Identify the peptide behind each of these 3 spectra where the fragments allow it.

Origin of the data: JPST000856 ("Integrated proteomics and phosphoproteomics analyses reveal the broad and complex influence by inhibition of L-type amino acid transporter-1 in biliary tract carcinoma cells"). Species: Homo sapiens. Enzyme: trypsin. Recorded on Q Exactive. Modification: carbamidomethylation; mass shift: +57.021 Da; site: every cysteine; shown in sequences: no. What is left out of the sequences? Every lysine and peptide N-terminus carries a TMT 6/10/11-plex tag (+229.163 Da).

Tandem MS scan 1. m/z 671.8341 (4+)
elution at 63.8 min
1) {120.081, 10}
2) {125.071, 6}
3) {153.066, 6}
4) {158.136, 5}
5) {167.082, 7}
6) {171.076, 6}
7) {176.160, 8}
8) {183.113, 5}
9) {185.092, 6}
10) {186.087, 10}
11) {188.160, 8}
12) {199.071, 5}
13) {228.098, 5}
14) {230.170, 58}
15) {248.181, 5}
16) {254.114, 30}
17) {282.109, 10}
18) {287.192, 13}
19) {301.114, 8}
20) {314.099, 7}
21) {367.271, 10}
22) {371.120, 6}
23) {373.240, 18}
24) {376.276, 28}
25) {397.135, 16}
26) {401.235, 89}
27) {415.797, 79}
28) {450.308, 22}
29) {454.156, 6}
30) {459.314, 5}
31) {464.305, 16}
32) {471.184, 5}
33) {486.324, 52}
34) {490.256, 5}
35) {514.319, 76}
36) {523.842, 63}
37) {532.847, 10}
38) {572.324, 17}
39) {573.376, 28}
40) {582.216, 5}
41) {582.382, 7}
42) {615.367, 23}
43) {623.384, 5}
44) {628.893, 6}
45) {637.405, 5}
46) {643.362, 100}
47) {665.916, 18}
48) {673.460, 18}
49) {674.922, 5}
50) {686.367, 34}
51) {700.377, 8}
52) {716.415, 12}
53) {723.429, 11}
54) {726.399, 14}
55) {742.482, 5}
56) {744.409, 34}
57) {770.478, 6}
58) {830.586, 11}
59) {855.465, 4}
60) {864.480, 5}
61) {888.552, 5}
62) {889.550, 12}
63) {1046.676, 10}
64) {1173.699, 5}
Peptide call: GNIETTS(ph)EDGQVFS(ph)PKK (confidence 0.70) or GNIETT(ph)SEDGQVFS(ph)PKK (confidence 0.25)
Ions assigned under the best match:
1) {120.081, 10} = immonium F
2) {125.071, 6} = unknown
3) {153.066, 6} = unknown
4) {158.136, 5} = unknown
5) {167.082, 7} = unknown
6) {171.076, 6} = unknown
7) {176.160, 8} = unknown
8) {183.113, 5} = unknown
9) {185.092, 6} = unknown
10) {186.087, 10} = internal GQ
11) {188.160, 8} = unknown
12) {199.071, 5} = unknown
13) {228.098, 5} = unknown
14) {230.170, 58} = whole tag
15) {248.181, 5} = unknown
16) {254.114, 30} = unknown
17) {282.109, 10} = unknown
18) {287.192, 13} = b1
19) {301.114, 8} = internal DGQ
20) {314.099, 7} = unknown
21) {367.271, 10} = y2(2+)
22) {371.120, 6} = unknown
23) {373.240, 18} = a2
24) {376.276, 28} = y1
25) {397.135, 16} = unknown
26) {401.235, 89} = b2
27) {415.797, 79} = y3(2+)
28) {450.308, 22} = y4-H3PO4(2+)
29) {454.156, 6} = unknown
30) {459.314, 5} = unknown
31) {464.305, 16} = unknown
32) {471.184, 5} = unknown
33) {486.324, 52} = a3
34) {490.256, 5} = unknown
35) {514.319, 76} = b3
36) {523.842, 63} = y5-H3PO4(2+)
37) {532.847, 10} = unknown
38) {572.324, 17} = unknown
39) {573.376, 28} = y6-H3PO4(2+)
40) {582.216, 5} = unknown
41) {582.382, 7} = unknown
42) {615.367, 23} = a4
43) {623.384, 5} = unknown
44) {628.893, 6} = unknown
45) {637.405, 5} = y7-H3PO4(2+)
46) {643.362, 100} = b4
47) {665.916, 18} = y8-H3PO4(2+)
48) {673.460, 18} = unknown
49) {674.922, 5} = unknown
50) {686.367, 34} = unknown
51) {700.377, 8} = unknown
52) {716.415, 12} = a5
53) {723.429, 11} = y9-H3PO4(2+)
54) {726.399, 14} = b5-H2O
55) {742.482, 5} = unknown
56) {744.409, 34} = b5
57) {770.478, 6} = unknown
58) {830.586, 11} = y3
59) {855.465, 4} = unknown
60) {864.480, 5} = unknown
61) {888.552, 5} = unknown
62) {889.550, 12} = unknown
63) {1046.676, 10} = y5-H3PO4
64) {1173.699, 5} = unknown

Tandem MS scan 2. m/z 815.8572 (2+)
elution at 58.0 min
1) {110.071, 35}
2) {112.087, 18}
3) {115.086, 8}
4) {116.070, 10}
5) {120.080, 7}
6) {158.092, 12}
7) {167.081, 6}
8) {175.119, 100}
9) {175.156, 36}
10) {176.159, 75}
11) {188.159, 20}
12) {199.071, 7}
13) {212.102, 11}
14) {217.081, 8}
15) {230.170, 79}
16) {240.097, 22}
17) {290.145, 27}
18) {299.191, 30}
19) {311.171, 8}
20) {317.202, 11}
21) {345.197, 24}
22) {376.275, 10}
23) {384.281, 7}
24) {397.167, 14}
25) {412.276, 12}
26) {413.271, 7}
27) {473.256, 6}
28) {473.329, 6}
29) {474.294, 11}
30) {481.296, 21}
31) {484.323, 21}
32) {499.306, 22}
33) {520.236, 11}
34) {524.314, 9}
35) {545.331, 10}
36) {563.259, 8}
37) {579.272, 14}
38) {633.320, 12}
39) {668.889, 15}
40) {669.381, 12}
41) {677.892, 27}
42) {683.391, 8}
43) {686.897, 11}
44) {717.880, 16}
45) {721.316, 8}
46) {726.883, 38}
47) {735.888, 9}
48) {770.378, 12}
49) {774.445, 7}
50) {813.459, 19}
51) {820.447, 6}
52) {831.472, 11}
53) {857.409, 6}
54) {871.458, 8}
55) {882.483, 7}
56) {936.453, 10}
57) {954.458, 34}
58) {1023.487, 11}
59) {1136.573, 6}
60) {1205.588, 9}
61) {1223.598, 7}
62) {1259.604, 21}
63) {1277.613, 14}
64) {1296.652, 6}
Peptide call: S(ph)LS(ph)PSHLTEDR (confidence 0.98)
Ions assigned:
1) {110.071, 35} = immonium H
2) {112.087, 18} = immonium R-NH3
3) {115.086, 8} = unknown
4) {116.070, 10} = unknown
5) {120.080, 7} = unknown
6) {158.092, 12} = y1-NH3
7) {167.081, 6} = unknown
8) {175.119, 100} = y1
9) {175.156, 36} = unknown
10) {176.159, 75} = unknown
11) {188.159, 20} = unknown
12) {199.071, 7} = unknown
13) {212.102, 11} = unknown
14) {217.081, 8} = unknown
15) {230.170, 79} = whole tag
16) {240.097, 22} = unknown
17) {290.145, 27} = y2
18) {299.191, 30} = unknown
19) {311.171, 8} = unknown
20) {317.202, 11} = unknown
21) {345.197, 24} = unknown
22) {376.275, 10} = unknown
23) {384.281, 7} = unknown
24) {397.167, 14} = b1
25) {412.276, 12} = b2-H3PO4
26) {413.271, 7} = unknown
27) {473.256, 6} = unknown
28) {473.329, 6} = unknown
29) {474.294, 11} = unknown
30) {481.296, 21} = unknown
31) {484.323, 21} = unknown
32) {499.306, 22} = unknown
33) {520.236, 11} = y4
34) {524.314, 9} = unknown
35) {545.331, 10} = unknown
36) {563.259, 8} = unknown
37) {579.272, 14} = b3-H3PO4
38) {633.320, 12} = y5
39) {668.889, 15} = unknown
40) {669.381, 12} = unknown
41) {677.892, 27} = unknown
42) {683.391, 8} = unknown
43) {686.897, 11} = unknown
44) {717.880, 16} = unknown
45) {721.316, 8} = unknown
46) {726.883, 38} = unknown
47) {735.888, 9} = unknown
48) {770.378, 12} = y6
49) {774.445, 7} = unknown
50) {813.459, 19} = unknown
51) {820.447, 6} = unknown
52) {831.472, 11} = unknown
53) {857.409, 6} = y7
54) {871.458, 8} = unknown
55) {882.483, 7} = unknown
56) {936.453, 10} = y8-H2O
57) {954.458, 34} = y8
58) {1023.487, 11} = y9-H3PO4
59) {1136.573, 6} = y10-H3PO4
60) {1205.588, 9} = unknown
61) {1223.598, 7} = unknown
62) {1259.604, 21} = unknown
63) {1277.613, 14} = unknown
64) {1296.652, 6} = unknown

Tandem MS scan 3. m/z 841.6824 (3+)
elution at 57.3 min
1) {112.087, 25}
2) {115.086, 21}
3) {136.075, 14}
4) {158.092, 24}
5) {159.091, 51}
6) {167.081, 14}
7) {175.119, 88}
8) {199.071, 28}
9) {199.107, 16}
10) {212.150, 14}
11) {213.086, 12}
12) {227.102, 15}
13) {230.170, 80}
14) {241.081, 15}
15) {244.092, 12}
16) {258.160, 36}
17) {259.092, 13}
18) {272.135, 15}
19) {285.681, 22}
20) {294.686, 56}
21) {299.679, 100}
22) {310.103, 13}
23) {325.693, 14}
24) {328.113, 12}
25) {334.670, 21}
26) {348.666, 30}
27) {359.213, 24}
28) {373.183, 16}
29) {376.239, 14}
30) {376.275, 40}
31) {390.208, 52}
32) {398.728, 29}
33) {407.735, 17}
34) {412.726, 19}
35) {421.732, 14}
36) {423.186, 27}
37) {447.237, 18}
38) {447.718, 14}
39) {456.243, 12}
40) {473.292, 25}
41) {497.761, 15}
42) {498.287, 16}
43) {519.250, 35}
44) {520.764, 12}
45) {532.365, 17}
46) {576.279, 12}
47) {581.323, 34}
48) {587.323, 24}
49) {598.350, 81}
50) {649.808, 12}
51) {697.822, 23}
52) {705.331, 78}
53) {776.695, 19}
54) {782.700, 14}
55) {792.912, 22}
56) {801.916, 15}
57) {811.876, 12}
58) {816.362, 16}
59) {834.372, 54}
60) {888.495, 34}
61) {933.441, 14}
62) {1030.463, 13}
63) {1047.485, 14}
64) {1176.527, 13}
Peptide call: ERT(ph)PES(ph)EEENVEWETNR (confidence 0.99)
Ions assigned:
1) {112.087, 25} = immonium R-NH3
2) {115.086, 21} = unknown
3) {136.075, 14} = unknown
4) {158.092, 24} = y1-NH3
5) {159.091, 51} = immonium W
6) {167.081, 14} = unknown
7) {175.119, 88} = y1
8) {199.071, 28} = unknown
9) {199.107, 16} = internal PE-CO
10) {212.150, 14} = unknown
11) {213.086, 12} = unknown
12) {227.102, 15} = internal PE
13) {230.170, 80} = whole tag
14) {241.081, 15} = internal EE-H2O
15) {244.092, 12} = internal EN
16) {258.160, 36} = b2(2+)
17) {259.092, 13} = internal EE
18) {272.135, 15} = y2-NH3
19) {285.681, 22} = unknown
20) {294.686, 56} = unknown
21) {299.679, 100} = b3-H3PO4(2+)
22) {310.103, 13} = unknown
23) {325.693, 14} = unknown
24) {328.113, 12} = unknown
25) {334.670, 21} = unknown
26) {348.666, 30} = b3(2+)
27) {359.213, 24} = b1
28) {373.183, 16} = y3-NH3
29) {376.239, 14} = unknown
30) {376.275, 40} = unknown
31) {390.208, 52} = y3
32) {398.728, 29} = unknown
33) {407.735, 17} = unknown
34) {412.726, 19} = b5-H3PO4(2+)
35) {421.732, 14} = unknown
36) {423.186, 27} = unknown
37) {447.237, 18} = unknown
38) {447.718, 14} = unknown
39) {456.243, 12} = unknown
40) {473.292, 25} = unknown
41) {497.761, 15} = unknown
42) {498.287, 16} = b2-NH3
43) {519.250, 35} = y4
44) {520.764, 12} = unknown
45) {532.365, 17} = unknown
46) {576.279, 12} = unknown
47) {581.323, 34} = unknown
48) {587.323, 24} = unknown
49) {598.350, 81} = b3-H3PO4
50) {649.808, 12} = unknown
51) {697.822, 23} = unknown
52) {705.331, 78} = y5
53) {776.695, 19} = unknown
54) {782.700, 14} = unknown
55) {792.912, 22} = unknown
56) {801.916, 15} = unknown
57) {811.876, 12} = unknown
58) {816.362, 16} = y6-H2O
59) {834.372, 54} = y6
60) {888.495, 34} = unknown
61) {933.441, 14} = y7
62) {1030.463, 13} = y8-NH3
63) {1047.485, 14} = y8
64) {1176.527, 13} = y9